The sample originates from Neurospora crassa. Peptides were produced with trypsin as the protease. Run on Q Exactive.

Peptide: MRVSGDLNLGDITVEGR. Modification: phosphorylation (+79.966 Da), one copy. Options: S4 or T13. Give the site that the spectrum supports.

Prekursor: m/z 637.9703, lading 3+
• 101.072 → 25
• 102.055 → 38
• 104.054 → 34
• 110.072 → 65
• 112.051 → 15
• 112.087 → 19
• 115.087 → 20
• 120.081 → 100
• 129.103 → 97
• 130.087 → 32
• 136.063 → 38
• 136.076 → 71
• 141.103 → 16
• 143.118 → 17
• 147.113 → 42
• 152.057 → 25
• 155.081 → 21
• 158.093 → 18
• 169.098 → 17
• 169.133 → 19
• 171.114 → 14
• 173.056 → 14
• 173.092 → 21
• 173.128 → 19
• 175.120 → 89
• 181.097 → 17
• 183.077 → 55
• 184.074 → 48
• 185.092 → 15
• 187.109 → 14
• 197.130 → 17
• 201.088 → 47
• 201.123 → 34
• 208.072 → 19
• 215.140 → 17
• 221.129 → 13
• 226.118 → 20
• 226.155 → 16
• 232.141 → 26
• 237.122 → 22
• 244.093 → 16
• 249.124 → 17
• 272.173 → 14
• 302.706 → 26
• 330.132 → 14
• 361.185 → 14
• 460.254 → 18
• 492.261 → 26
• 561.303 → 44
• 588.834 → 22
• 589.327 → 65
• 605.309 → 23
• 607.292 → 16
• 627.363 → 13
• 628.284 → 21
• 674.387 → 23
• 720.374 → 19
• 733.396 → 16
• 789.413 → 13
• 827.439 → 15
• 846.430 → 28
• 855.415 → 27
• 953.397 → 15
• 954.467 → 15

The modified site is S4, giving MRVS(ph)GDLNLGDITVEGR. Agreement with y(5) at 561.303, y(6) at 674.387 and y(8) at 846.430 is found for S4 but not for T13.

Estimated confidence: confident, 99%
Fragment ions:
y(1) 175.120
y(5) 561.303
imm E 102.055
b(2)-NH3(2+) 136.063
imm M 104.054
y(8) 846.430
b(8)-H3PO4 855.415
y(2) 232.141
y(6) 674.387
imm R-NH3 112.087
y(4) 460.254
y(1)-NH3 158.093
y(3)(2+) 181.097
b(8) 953.397
y(3) 361.185
y(7) 789.413